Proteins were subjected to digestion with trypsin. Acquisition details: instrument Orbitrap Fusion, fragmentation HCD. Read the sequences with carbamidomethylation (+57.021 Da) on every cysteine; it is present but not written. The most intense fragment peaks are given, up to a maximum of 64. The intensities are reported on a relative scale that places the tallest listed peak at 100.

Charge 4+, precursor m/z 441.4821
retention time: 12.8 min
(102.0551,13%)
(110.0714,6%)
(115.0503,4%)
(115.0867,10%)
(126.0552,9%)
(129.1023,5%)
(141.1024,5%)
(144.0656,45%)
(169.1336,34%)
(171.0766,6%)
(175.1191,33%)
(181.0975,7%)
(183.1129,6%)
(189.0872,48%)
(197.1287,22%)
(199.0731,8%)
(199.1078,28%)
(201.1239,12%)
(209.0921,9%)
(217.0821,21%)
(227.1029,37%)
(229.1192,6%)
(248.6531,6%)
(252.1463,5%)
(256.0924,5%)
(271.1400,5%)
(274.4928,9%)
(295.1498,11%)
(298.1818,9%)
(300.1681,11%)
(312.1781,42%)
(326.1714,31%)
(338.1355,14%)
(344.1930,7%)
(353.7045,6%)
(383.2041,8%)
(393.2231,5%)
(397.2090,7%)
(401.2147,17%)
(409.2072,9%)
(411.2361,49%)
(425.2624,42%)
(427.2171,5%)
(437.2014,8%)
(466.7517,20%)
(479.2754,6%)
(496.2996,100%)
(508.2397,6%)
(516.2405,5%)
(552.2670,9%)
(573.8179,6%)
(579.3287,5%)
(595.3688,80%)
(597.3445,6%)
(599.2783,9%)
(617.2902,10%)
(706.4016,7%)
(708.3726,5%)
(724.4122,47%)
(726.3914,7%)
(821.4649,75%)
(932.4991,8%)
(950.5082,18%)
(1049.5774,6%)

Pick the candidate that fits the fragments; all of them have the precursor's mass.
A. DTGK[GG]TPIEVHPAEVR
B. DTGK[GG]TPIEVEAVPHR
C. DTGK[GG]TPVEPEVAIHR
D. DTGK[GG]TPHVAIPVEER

Candidate C.

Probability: 0.99
Matched peaks: y1 (175.1191), y2 (312.1781), y3 (425.2624), y4 (496.2996), y4++ (248.6531), y5 (595.3688), y6 (724.4122), y7 (821.4649), y7++ (411.2361), y7+++ (274.4928), y8 (950.5082), y9 (1049.5774), y10++ (573.8179), b2 (217.0821), b4 (516.2405), b5 (617.2902), y2-NH3 (295.1498), y4-NH3 (479.2754), y6-H2O (706.4016), y6-H2O++ (353.7045), y8-H2O (932.4991), y8-H2O++ (466.7517), b2-H2O (199.0731), b3-H2O (256.0924), b5-H2O (599.2783), a2 (189.0872), int PV-CO (169.1336), int TP-H2O (181.0975), int PV (197.1287), int TP (199.1078), int VE-CO (201.1239), int EP-H2O (209.0921), int EP (227.1029), int VE (229.1192), int GK[GG] (300.1681), int PVE (326.1714), int K[GG]T (344.1930), int TGK[GG]-H2O (383.2041), int PEVA (397.2090), int TGK[GG] (401.2147), int TPVE (427.2171), int PVEPE (552.2670), Imm-E (102.0551), Imm-H (110.0714)